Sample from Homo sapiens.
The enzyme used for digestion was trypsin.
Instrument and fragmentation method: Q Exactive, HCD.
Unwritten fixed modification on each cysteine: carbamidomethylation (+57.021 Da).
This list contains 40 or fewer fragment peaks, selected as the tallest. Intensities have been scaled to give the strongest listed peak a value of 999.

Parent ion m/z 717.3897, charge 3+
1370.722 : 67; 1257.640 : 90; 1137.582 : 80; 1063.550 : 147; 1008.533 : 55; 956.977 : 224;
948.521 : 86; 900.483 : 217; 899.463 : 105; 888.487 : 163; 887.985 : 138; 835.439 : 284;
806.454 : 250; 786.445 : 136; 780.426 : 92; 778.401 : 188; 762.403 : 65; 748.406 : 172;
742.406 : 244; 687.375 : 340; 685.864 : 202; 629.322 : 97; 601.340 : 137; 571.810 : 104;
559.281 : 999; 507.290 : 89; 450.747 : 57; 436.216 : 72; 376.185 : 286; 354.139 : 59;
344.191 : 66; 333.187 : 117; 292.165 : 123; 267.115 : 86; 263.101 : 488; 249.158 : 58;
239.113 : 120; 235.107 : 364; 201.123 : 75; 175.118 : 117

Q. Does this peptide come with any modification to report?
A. The answer is no.

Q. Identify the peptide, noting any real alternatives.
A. DFLYKIIDELNVKPEGTR 99%

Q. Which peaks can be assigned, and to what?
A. 175.118: y1 | 235.107: a2 | 263.101: b2 | 292.165: int YK | 333.187: y3 | 344.191: y6²⁺ | 376.185: b3 | 450.747: y8²⁺ | 507.290: y9²⁺ | 559.281: y5 | 571.810: y10²⁺ | 629.322: y11²⁺ | 685.864: y12²⁺ | 687.375: y6 | 742.406: y13²⁺ | 780.426: b6 | 786.445: y7 | 806.454: y14²⁺ | 887.985: y15²⁺ | 888.487: y15²⁺+i | 900.483: y8 | 1008.533: b8 | 1137.582: b9 | 1257.640: y11 | 1370.722: y12

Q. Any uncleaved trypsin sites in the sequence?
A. 1; cleavage was missed after K5.

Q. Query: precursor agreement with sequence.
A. Calculated m/z 717.3879 implies an error of +2.5 ppm.

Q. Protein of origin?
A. Collagen alpha-3(VI) chain (COL6A3, P12111), residues 857 to 874.

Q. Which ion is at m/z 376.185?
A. The peak at m/z 376.185 is b3: the first 3 residues (DFL), charge 1+.